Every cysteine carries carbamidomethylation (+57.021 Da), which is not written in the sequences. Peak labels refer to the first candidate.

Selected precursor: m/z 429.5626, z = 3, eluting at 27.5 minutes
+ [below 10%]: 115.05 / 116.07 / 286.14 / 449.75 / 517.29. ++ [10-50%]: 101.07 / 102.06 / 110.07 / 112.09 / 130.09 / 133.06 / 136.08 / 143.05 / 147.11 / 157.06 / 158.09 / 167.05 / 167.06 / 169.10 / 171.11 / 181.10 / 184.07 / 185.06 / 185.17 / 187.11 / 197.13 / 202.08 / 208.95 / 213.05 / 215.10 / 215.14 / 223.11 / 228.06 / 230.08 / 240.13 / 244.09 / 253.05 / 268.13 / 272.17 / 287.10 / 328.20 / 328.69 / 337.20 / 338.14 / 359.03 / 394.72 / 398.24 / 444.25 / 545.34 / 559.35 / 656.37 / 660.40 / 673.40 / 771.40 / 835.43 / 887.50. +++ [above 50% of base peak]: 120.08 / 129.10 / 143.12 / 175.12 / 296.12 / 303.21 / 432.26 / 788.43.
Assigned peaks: [(101.07, "Q immonium"), (102.06, "E immonium"), (112.09, "R-NH3 immonium"), (158.09, "y1-NH3"), (175.12, "y1"), (202.08, "a2"), (213.05, "b2-NH3"), (230.08, "b2"), (286.14, "int(DGL)"), (287.10, "b3"), (303.21, "y2"), (328.20, "y5-H2O^2"), (328.69, "y5-NH3^2"), (337.20, "y5^2"), (394.72, "y6^2"), (432.26, "y3"), (444.25, "y7^2"), (545.34, "y4"), (656.37, "y5-NH3"), (673.40, "y5"), (771.40, "y6-NH3"), (788.43, "y6"), (887.50, "y7")]
Candidates:
1. NDGLVDQLEKR (confidence 99%)
Mods: none; Theoretical neutral mass: 1285.6626 Da; Backbone bonds with an ion: 9 of 10; Neutral mass: 1285.666 Da; Order not shown by the fragments: N1-D2

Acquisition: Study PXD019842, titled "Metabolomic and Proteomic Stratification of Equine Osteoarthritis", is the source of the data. Sample species: Equus caballus. Conditions of this sample: material: synovial fluid; extract: native (no depletion). Digest: trypsin. Measurements were performed with Q Exactive as the instrument.